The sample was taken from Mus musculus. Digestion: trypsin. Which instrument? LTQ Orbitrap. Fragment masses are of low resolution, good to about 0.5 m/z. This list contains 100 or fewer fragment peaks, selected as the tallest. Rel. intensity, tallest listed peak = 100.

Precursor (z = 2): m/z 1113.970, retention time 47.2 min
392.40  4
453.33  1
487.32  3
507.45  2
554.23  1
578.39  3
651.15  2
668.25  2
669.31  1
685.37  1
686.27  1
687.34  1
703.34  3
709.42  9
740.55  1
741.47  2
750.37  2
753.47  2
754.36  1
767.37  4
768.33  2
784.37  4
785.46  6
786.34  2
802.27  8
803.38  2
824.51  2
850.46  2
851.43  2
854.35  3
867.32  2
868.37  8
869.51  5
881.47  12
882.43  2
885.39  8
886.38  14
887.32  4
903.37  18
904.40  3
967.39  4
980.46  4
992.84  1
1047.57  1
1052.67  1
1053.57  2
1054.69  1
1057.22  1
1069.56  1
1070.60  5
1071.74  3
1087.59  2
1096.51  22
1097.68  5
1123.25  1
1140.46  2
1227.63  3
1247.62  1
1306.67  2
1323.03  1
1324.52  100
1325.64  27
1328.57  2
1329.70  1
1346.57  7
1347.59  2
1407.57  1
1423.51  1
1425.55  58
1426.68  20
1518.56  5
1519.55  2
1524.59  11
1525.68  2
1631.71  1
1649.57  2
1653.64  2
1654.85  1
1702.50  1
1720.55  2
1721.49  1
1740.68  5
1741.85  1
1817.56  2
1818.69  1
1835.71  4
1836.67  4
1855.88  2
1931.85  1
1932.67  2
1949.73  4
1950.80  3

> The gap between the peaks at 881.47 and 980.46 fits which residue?
The gap equals 98.99 and corresponds to valine (V), which has a residue mass of 99.07.

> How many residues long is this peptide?
20 residues long.

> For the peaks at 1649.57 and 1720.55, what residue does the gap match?
Delta = 70.98; match: alanine (A) (residue mass 71.04).

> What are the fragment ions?
392.40 (y3) | 578.39 (y5) | 709.42 (y6) | 881.47 (y8) | 980.46 (y9) | 1140.46 (y10) | 1227.63 (y11) | 1324.52 (y12) | 1425.55 (y13) | 1524.59 (y14) | 1653.64 (y15) | 1740.68 (y16) | 1855.88 (y17) | 487.32 (b4) | 703.34 (b6) | 802.27 (b7) | 903.37 (b8) | 1087.59 (b10) | 1346.57 (b12) | 1518.56 (b14) | 1649.57 (b15) | 1720.55 (b16) | 1835.71 (b17) | 1949.73 (b18) | 1306.67 (y12-H2O) | 784.37 (b7-H2O) | 885.39 (b8-H2O) | 886.38 (b8-NH3) | 1328.57 (b12-H2O) | 803.38 (b7 iso1) | 882.43 (y8 iso1) | 887.32 (b8-NH3 iso1) | 904.40 (b8 iso1) | 1325.64 (y12 iso1) | 1329.70 (b12-H2O iso1) | 1347.59 (b12 iso1) | 1426.68 (y13 iso1) | 1519.55 (b14 iso1) | 1525.68 (y14 iso1) | 1721.49 (b16 iso1) | 1741.85 (y16 iso1) | 1836.67 (b17 iso1) | 1950.80 (b18 iso1)

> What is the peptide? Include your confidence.
NQEDSEVTPSC[Carbamidomethyl]VGDMADNPR[Label:13C(6)]
Confidence: 99%

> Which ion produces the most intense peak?
The peak at m/z 1324.52 is the ion y12, which here means the last 12 residues (PSCVGDMADNPR), charge 1+.

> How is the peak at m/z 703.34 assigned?
m/z 703.34: b6, the first 6 residues (NQEDSE), charge 1+.

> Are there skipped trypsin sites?
No.

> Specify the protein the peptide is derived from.
Septin-9 (Septin9, Q80UG5), residues 236 to 255.